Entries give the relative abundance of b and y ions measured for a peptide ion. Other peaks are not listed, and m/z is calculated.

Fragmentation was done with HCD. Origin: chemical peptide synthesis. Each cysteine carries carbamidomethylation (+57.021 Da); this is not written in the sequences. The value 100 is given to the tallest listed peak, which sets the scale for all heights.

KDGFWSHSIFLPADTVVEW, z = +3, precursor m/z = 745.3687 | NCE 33
m=205.097 i=100 <y1> / m=659.833 i=50 <b11++> / m=851.915 i=34 <b15++> / m=1318.658 i=31 <b11> / m=801.391 i=29 <b14++> / m=334.140 i=26 <y2> / m=603.291 i=23 <b10++> / m=743.878 i=13 <b13++> / m=1205.574 i=11 <b10> / m=708.359 i=10 <b12++> /
m=901.449 i=10 <b16++> / m=1058.505 i=7 <b9> / m=529.756 i=7 <b9++> / m=473.214 i=6 <b8++> / m=433.208 i=5 <y3> / m=244.129 i=5 <b2> / m=945.421 i=4 <b8> / m=721.330 i=4 <b6> / m=858.389 i=4 <b7> / m=634.298 i=4 <b5> /
m=301.151 i=3 <b3> / m=448.219 i=3 <b4> / m=950.983 i=3 <b17++> / m=429.698 i=3 <b7++> / m=1015.505 i=1 <b18++> / m=893.944 i=1 <y15++>

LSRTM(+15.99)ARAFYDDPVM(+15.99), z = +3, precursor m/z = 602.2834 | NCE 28
m=722.338 i=100 <b12++> / m=820.398 i=92 <b14++> / m=166.053 i=82 <y1> / m=770.864 i=19 <b13++> / m=664.824 i=17 <b11++> / m=362.174 i=8 <y3> / m=265.122 i=4 <y2> / m=607.311 i=2 <b10++> / m=525.779 i=1 <b9++> / m=201.123 i=1 <b2> /
m=416.727 i=1 <b7++>

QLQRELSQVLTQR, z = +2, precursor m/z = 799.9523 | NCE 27
m=175.119 i=100 <y1> / m=831.468 i=73 <y7> / m=1195.679 i=71 <b10> / m=944.552 i=67 <y8> / m=1082.595 i=53 <b9> / m=1073.595 i=31 <y9> / m=303.178 i=27 <y2> / m=679.381 i=26 <y11++> / m=1424.786 i=26 <b12> / m=1296.727 i=22 <b11> /
m=655.352 i=20 <b5> / m=404.225 i=16 <y3>

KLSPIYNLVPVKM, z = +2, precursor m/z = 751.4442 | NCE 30
m=474.274 i=100 <y4> / m=1028.614 i=78 <b9> / m=278.153 i=69 <y2> / m=1224.735 i=24 <b11> / m=1173.670 i=21 <y10> / m=1260.702 i=20 <y11> / m=929.545 i=19 <b8> / m=329.218 i=19 <b3> / m=242.186 i=12 <b2> / m=573.343 i=11 <y5> /
m=816.461 i=9 <b7> / m=963.533 i=7 <y8> / m=1373.786 i=6 <y12> / m=800.470 i=6 <y7> / m=539.355 i=5 <b5> / m=702.419 i=5 <b6> / m=686.427 i=5 <y6> / m=377.222 i=5 <y3> / m=587.339 i=5 <y10++> / m=630.855 i=5 <y11++> /
m=465.276 i=4 <b8++> / m=563.337 i=4 <b10++> / m=1125.667 i=4 <b10> / m=1076.617 i=2 <y9> / m=514.811 i=2 <b9++> / m=408.734 i=2 <b7++> / m=426.271 i=1 <b4> / m=676.919 i=1 <b12++> / m=150.058 i=1 <y1>

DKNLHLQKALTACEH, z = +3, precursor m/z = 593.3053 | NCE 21
m=581.341 i=100 <b10++> / m=767.893 i=83 <y13++> / m=524.799 i=79 <b9++> / m=617.235 i=73 <y5> / m=156.077 i=69 <y1> / m=489.280 i=54 <b8++> / m=811.920 i=48 <b14++> / m=801.356 i=37 <y7> / m=654.330 i=36 <y11++> / m=730.319 i=31 <y6> /
m=631.864 i=22 <b11++> / m=585.800 i=22 <y10++> / m=244.129 i=22 <b2> / m=465.229 i=21 <y8++> / m=710.872 i=20 <y12++> / m=608.315 i=19 <b5> / m=516.187 i=17 <y4> / m=849.458 i=16 <b7> / m=667.383 i=16 <b12++> / m=529.258 i=9 <y9++>

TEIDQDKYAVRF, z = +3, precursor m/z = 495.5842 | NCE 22
m=627.828 i=100 <y10++> / m=231.098 i=46 <b2> / m=571.285 i=21 <y9++> / m=692.349 i=13 <y11++> / m=513.772 i=5 <y8++> / m=492.293 i=4 <y4> / m=655.356 i=3 <y5> / m=421.256 i=2 <y3> / m=344.182 i=2 <b3> / m=328.182 i=1 <y5++> /
m=392.229 i=1 <y6++> / m=449.743 i=1 <y7++> / m=459.209 i=1 <b4> / m=322.187 i=1 <y2> / m=497.230 i=1 <b8++> / m=702.294 i=1 <b6> / m=166.086 i=1 <y1> / m=830.389 i=1 <b7> / m=783.451 i=1 <y6> / m=415.698 i=1 <b7++> /
m=898.478 i=1 <y7> / m=532.748 i=1 <b9++> / m=246.650 i=1 <y4++> / m=660.333 i=1 <b11++> / m=587.267 i=1 <b5> / m=1141.564 i=1 <y9> / m=1026.537 i=1 <y8> / m=993.452 i=1 <b8> / m=211.132 i=1 <y3++>

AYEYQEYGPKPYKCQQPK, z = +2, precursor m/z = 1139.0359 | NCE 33
m=244.166 i=100 <y2> / m=235.108 i=97 <b2> / m=364.150 i=94 <b3> / m=1048.524 i=84 <y8> / m=1330.694 i=70 <y11> / m=784.315 i=41 <b6> / m=1493.757 i=39 <y12> / m=660.313 i=38 <y5> / m=1273.672 i=36 <y10> / m=957.464 i=26 <y15++> /
m=527.214 i=21 <b4> / m=788.408 i=21 <y6> / m=1622.800 i=18 <y13> / m=1017.457 i=17 <b16++> / m=147.113 i=17 <y1> / m=655.272 i=16 <b5> / m=747.382 i=16 <y12++> / m=1021.986 i=15 <y16++> / m=811.903 i=13 <y13++> / m=500.283 i=12 <y4> /
m=372.224 i=11 <y3> / m=1617.758 i=11 <b13> / m=1905.848 i=11 <b15> / m=875.933 i=10 <y14++> / m=953.427 i=9 <b15++> / m=947.378 i=8 <b7> / m=1004.400 i=8 <b8> / m=1176.619 i=7 <y9> / m=665.850 i=7 <y11++> / m=1913.921 i=5 <y15> /
m=951.472 i=5 <y7> / m=1489.663 i=5 <b12> / m=1103.517 i=5 <y17++> / m=1229.547 i=4 <b10>

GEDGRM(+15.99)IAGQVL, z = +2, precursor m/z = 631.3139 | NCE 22
m=565.767 i=100 <b11++> / m=516.232 i=60 <b10++> / m=1031.458 i=40 <b10> / m=231.170 i=23 <y2> / m=846.377 i=22 <b8> / m=775.340 i=12 <b7> / m=416.250 i=6 <y4> / m=903.399 i=6 <b9> / m=487.287 i=4 <y5> / m=1130.526 i=3 <b11> /
m=423.692 i=3 <b8++> / m=359.229 i=2 <y3> / m=132.102 i=2 <y1> / m=538.282 i=2 <y10++> / m=187.071 i=2 <b2> / m=1075.556 i=1 <y10> / m=662.256 i=1 <b6> / m=302.098 i=1 <b3> / m=515.221 i=1 <b5> / m=960.530 i=1 <y9> /
m=600.372 i=1 <y6> / m=452.203 i=1 <b9++>

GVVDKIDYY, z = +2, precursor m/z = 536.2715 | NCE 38
m=182.081 i=100 <y1> / m=157.097 i=80 <b2> / m=345.145 i=31 <y2> / m=816.377 i=26 <y6> / m=727.398 i=24 <b7> / m=701.350 i=17 <y5> / m=915.446 i=14 <y7> / m=612.372 i=12 <b6> / m=371.193 i=10 <b4> / m=256.166 i=10 <b3> /
m=458.227 i=9 <y7++> / m=499.287 i=5 <b5> / m=573.255 i=3 <y4> / m=890.462 i=3 <b8> / m=460.171 i=2 <y3>

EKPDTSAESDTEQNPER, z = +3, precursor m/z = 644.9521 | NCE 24
m=645.770 i=100 <b12++> / m=401.214 i=10 <y3> / m=643.316 i=9 <y5> / m=515.257 i=7 <y4> / m=709.799 i=7 <b13++> / m=530.725 i=7 <b10++> / m=772.358 i=6 <y6> / m=766.821 i=5 <b14++> / m=581.249 i=5 <b11++> / m=873.406 i=5 <y7> /
m=473.212 i=5 <b9++> / m=429.696 i=4 <b8++> / m=437.207 i=4 <y7++> / m=988.433 i=3 <y8> / m=538.236 i=3 <y9++> / m=858.384 i=3 <b8> / m=1075.465 i=3 <y9> / m=729.341 i=3 <b7> / m=602.757 i=2 <y10++> / m=175.119 i=2 <y1> /
m=638.276 i=2 <y11++>

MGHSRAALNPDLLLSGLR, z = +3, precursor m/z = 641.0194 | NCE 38
m=545.341 i=100 <y5> / m=175.119 i=98 <y1> / m=771.509 i=66 <y7> / m=938.463 i=64 <b9> / m=658.425 i=62 <y6> / m=983.588 i=58 <y9> / m=432.257 i=58 <y4> / m=469.735 i=41 <b9++> / m=824.420 i=40 <b8> / m=356.171 i=36 <b7++> /
m=711.336 i=36 <b7> / m=886.536 i=34 <y8> / m=1150.542 i=23 <b11> / m=575.775 i=20 <b11++> / m=412.713 i=14 <b8++> / m=320.653 i=13 <b6++> / m=345.224 i=12 <y3> / m=288.203 i=10 <y2> / m=326.128 i=9 <b3> / m=518.261 i=7 <b10++> /
m=1097.631 i=7 <y10> / m=569.261 i=7 <b5> / m=492.298 i=6 <y9++> / m=285.134 i=6 <b5++> / m=798.465 i=6 <y15++>

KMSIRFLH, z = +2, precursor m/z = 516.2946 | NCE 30
m=156.077 i=100 <y1> / m=903.487 i=40 <y7> / m=772.446 i=38 <y6> / m=876.512 i=23 <b7> / m=452.247 i=10 <y7++> / m=269.161 i=6 <y2> / m=763.428 i=3 <b6> / m=260.143 i=3 <b2> / m=386.727 i=3 <y6++> / m=685.414 i=3 <y5> /
m=616.360 i=2 <b5> / m=572.330 i=2 <y4>